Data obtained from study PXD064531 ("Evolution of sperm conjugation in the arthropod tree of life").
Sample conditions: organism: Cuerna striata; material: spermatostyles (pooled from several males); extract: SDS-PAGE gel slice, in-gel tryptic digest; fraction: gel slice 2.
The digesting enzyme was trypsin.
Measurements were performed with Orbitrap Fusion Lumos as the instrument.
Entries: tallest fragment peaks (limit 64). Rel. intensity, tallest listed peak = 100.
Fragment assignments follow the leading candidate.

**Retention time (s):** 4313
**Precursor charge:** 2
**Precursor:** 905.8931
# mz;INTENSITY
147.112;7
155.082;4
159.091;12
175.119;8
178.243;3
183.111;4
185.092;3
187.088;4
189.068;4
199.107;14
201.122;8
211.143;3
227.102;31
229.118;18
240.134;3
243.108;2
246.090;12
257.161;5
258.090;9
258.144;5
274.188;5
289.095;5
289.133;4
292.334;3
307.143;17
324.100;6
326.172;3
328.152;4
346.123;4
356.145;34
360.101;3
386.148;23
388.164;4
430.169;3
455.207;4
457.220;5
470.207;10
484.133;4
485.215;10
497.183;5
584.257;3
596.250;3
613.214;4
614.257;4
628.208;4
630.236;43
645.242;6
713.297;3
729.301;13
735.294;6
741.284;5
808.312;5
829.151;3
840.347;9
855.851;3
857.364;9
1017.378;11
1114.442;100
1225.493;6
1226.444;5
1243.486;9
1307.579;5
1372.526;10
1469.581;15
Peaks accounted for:
* 147.112 = y1 +K
* 307.143 = y2 +C[+57.0215]
* 470.207 = y3 +Y
* 630.236 = y4 +C[+57.0215]
* 729.301 = y5 +V
* 857.364 = y6 +Q
* 1017.378 = y7 +C[+57.0215]
* 1114.442 = y8 +P
* 1243.486 = y9 +E
* 1372.526 = y10 +E
* 1469.581 = y11 +P
* 735.294 = y11++
* 229.118 = b2 +ID
* 289.133 = y2-H2O
* 613.214 = y4-NH3
* 840.347 = y6-NH3
* 1225.493 = y9-H2O
* 1226.444 = y9-NH3
* 201.122 = a2
* 199.107 = internal PE-CO
* 211.143 = internal LP
* 227.102 = internal PE
* 258.090 = internal PC[+57.0215]
* 289.095 = internal C[+57.0215]Q
* 324.100 = internal C[+57.0215]Y
* 326.172 = internal DLP
* 356.145 = internal PEE
* 386.148 = internal PC[+57.0215]Q
* 388.164 = internal C[+57.0215]QV
* 484.133 = internal C[+57.0215]YC[+57.0215]
* 485.215 = internal PC[+57.0215]QV
* 645.242 = internal PC[+57.0215]QVC[+57.0215]
* 741.284 = internal PEEPC[+57.0215]Q
* 808.312 = internal PC[+57.0215]QVC[+57.0215]Y
Proposed sequence: IDLPEEPC[+57.0215]QVC[+57.0215]YC[+57.0215]K (confidence 0.99)
Modifications: carbamidomethylation on C8, carbamidomethylation on C11 and carbamidomethylation on C13
Calculated monoisotopic mass: 1809.7736 Da
Source protein: VWFC domain-containing protein (g.25087, A0A1B6FLZ3)
Location: 41-54
Neutral mass: 1809.772 Da